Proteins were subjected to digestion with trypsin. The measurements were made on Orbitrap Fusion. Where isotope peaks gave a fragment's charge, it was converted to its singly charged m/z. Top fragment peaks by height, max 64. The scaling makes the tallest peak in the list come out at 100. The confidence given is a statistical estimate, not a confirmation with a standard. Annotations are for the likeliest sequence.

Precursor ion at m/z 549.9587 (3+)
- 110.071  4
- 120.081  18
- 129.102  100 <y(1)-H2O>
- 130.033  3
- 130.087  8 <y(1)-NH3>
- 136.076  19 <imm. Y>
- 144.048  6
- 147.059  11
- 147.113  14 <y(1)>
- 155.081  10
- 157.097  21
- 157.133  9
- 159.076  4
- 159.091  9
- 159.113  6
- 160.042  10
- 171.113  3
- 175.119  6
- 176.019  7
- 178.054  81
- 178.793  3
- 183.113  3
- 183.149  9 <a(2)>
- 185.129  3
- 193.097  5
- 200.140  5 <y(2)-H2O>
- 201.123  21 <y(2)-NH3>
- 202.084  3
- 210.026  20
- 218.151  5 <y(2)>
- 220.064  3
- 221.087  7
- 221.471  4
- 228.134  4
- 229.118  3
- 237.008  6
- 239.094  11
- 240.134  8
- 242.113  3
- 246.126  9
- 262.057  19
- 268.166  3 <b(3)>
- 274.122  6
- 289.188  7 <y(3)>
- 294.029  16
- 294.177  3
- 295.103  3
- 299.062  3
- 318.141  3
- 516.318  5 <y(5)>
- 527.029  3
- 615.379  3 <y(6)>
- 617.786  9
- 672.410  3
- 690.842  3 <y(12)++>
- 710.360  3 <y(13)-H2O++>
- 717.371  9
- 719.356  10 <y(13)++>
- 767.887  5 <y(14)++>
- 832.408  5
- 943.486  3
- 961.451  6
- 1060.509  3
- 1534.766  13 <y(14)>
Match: LPGYTEDEKVNIAAK
Match probability: 99%
Modifications: none
Chemical formula: C73H118N18O25
Bond coverage: 8 of 14
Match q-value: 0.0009
Neutral mass: 1646.854 Da
Order not shown by the fragments: Y4-K9, N11-I12